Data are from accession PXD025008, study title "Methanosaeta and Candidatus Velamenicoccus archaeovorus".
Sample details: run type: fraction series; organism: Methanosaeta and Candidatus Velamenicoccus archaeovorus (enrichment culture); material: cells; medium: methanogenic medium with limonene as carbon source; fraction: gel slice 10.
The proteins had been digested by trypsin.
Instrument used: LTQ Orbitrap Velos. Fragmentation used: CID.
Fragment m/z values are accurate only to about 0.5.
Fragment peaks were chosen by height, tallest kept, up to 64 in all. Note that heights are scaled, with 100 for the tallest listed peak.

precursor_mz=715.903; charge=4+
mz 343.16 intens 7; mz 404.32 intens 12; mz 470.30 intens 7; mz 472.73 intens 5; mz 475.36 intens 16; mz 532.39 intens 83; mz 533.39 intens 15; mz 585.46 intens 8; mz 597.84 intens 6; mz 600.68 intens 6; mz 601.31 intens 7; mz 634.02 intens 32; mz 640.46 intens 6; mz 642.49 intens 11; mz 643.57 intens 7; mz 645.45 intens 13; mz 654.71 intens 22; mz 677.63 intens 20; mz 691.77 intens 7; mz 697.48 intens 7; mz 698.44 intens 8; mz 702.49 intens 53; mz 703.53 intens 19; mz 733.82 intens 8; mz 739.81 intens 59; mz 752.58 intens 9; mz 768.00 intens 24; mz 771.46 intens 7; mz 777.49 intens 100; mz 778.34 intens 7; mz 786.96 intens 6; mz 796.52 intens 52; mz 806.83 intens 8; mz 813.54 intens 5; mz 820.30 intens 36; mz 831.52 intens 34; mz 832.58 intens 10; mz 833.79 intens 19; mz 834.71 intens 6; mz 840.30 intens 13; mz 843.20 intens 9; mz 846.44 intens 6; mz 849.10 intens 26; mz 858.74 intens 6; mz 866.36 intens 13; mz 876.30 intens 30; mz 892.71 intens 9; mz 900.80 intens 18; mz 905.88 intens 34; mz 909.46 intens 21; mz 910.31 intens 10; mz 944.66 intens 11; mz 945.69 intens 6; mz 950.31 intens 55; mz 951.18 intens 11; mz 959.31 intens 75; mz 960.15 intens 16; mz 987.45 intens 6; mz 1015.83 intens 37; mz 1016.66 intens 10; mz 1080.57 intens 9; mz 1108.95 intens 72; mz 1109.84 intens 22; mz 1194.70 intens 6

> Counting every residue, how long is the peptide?
28 amino acid residues.

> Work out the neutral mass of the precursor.
Using (m/z − 1.00728) × 4, the mass is 2859.583 Da.

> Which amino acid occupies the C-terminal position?
K, that is, lysine.

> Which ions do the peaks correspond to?
| m/z | ion |
|---|---|
| 404.32 | y4 |
| 475.36 | y5 |
| 532.39 | y6 |
| 645.45 | y7 |
| 702.49 | y8 |
| 831.52 | y9 |
| 944.66 | y10 |
| 752.58 | y15++ |
| 806.83 | y23+++ |
| 840.30 | y24+++ |
| 343.16 | b4 |
| 866.36 | b16++ |
| 909.46 | b17++ |
| 959.31 | b18++ |
| 1015.83 | b19++ |
| 677.63 | b19+++ |
| 1080.57 | b20++ |
| 1108.95 | b21++ |
| 739.81 | b21+++ |
| 796.52 | b23+++ |
| 849.10 | b25+++ |
| 905.88 | b27+++ |
| 813.54 | y9-H2O |
| 900.80 | b17-H2O++ |
| 950.31 | b18-H2O++ |
| 777.49 | b22+++ or b8-NH3 |
| 533.39 | y6 13C |
| 703.53 | y8 13C |
| 832.58 | y9 13C |
| 945.69 | y10 13C |

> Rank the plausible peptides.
{"VSGVTPPRPLTHDLLFSVIEGLGASVAK": "99%"}

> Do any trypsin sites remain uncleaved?
No site was missed.